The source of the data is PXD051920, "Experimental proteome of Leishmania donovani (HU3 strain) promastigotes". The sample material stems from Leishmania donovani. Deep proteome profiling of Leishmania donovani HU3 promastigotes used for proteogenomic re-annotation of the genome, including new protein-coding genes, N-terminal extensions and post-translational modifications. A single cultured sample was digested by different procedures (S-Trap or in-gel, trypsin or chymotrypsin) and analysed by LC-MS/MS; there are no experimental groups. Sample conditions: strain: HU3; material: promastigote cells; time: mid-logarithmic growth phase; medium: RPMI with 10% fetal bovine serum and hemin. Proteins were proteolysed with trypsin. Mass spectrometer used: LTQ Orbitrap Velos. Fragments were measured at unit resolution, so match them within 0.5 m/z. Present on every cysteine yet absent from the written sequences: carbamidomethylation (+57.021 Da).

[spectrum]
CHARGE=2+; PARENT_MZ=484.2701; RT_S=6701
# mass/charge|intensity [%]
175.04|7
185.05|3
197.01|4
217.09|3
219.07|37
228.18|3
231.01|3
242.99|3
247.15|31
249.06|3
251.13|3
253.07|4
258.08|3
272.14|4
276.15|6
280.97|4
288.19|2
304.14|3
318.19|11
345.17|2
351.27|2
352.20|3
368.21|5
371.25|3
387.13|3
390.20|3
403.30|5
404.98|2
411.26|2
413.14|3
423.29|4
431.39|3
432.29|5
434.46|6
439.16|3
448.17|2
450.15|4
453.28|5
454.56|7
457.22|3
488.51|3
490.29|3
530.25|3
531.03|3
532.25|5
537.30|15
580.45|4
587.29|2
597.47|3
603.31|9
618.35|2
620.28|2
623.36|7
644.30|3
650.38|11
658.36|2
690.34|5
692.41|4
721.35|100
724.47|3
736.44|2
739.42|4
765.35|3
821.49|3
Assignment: FVALFNQ[Deamidated]K
Conf.: 98%
Chemical formula: C47H70N10O12
Calculated mass: 966.5175 Da
Precursor error: +8.4 ppm
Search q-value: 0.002
Measured neutral mass: 966.526 Da
Fragment assignments:
y6+: 721.35
a2+: 219.07
b2+: 247.15
y4+: 537.30
b3+: 318.19
y5+: 650.38
y2+: 276.15
b6+: 692.41
y3+: 390.20
b7+: 821.49